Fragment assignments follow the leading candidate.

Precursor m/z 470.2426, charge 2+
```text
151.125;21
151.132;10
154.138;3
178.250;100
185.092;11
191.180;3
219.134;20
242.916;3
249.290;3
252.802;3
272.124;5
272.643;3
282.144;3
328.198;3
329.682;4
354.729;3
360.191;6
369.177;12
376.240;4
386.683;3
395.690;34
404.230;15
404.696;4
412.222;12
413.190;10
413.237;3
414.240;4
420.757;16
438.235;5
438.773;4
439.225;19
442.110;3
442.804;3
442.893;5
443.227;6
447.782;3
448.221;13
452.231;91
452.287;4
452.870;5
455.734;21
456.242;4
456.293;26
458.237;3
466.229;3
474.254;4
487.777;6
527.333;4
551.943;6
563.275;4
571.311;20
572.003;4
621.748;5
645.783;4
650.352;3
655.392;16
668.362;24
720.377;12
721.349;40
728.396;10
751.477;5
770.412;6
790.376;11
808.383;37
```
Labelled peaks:
y2 +SL: 219.13
y5 +PGT: 474.25
y6 +P: 571.31
y7 +P: 668.36
b2 +SP: 185.09
b3 +S: 272.12
b4 +P: 369.18
b5 +P: 466.23
b8 +PGT: 721.35
b9 +S: 808.38
y5-H2O: 456.24
y7-H2O: 650.35
b5-H2O: 448.22
b9-H2O: 790.38
a5: 438.24
internal PSP: 282.14
Ranking:
  SPSPPPGTSL, 99%
Error: -0.3 ppm
Intensity explained: 28%
Backbone bonds with an ion: 6 of 9
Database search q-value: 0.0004
Protein: Rab11 family-interacting protein 1 (RAB11FIP1, Q6WKZ4)
Position in protein: 1082-1091
Taxon: Homo sapiens
Measured neutral mass: 938.471 Da
Stretches of unproven order: S1-P2, P6-T8

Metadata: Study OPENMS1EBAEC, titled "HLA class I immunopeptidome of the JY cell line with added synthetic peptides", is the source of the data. Biological source: Homo sapiens. The sample: strain: JY cell line. Proteolytic digestion was not part of the sample preparation. Fragmentation by CID.